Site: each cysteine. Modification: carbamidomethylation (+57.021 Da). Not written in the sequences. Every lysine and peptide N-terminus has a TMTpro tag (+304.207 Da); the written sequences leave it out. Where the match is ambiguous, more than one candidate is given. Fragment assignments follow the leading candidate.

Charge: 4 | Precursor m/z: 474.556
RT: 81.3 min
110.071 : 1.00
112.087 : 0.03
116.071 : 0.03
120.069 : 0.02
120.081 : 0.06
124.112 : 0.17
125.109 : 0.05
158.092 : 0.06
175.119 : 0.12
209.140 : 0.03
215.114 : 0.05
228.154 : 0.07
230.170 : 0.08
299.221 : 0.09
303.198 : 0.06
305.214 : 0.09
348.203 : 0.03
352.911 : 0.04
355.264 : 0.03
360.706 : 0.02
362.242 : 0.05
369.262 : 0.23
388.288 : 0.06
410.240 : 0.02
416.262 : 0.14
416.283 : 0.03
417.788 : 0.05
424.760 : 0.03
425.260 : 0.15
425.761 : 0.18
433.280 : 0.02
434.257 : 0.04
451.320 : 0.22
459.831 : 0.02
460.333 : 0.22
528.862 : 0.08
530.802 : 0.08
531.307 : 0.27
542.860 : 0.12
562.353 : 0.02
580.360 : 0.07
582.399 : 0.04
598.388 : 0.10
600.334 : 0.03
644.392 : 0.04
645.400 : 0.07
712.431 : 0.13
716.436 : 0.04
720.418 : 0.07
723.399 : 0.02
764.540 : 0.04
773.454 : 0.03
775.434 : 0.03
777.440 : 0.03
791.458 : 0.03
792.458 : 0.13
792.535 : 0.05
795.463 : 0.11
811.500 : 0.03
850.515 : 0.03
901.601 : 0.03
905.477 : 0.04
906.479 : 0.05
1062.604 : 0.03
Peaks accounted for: 451.320 is y1 | 598.388 is y2 | 712.431 is y3 | 811.500 is y4 | 369.262 is b1²⁺ | 417.788 is b2²⁺ | 542.860 is b4²⁺ | 362.242 is b4³⁺ | 433.280 is b6³⁺ | 348.203 is y3-NH3²⁺ | 110.071 is imm(H) | 120.081 is imm(F) | 305.214 is tag ion
Putative peptide: KPLHVNFK 99%
Modifications: only the fixed ones | Matched intensity: 39% | Protein match: Growth/differentiation factor 6 (GDF6, Q6KF10) | Precursor neutral mass: 1894.195 Da | Stretches of unproven order: L3-H4

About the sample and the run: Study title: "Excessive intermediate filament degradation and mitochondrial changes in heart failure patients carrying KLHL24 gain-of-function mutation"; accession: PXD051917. Material from Homo sapiens was analysed. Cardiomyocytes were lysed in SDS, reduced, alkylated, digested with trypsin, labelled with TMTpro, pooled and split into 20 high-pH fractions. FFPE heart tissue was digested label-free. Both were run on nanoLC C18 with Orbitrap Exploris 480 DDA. The digesting enzyme was trypsin. The mass spectrometer used was Orbitrap Exploris 480, with HCD as the fragmentation method.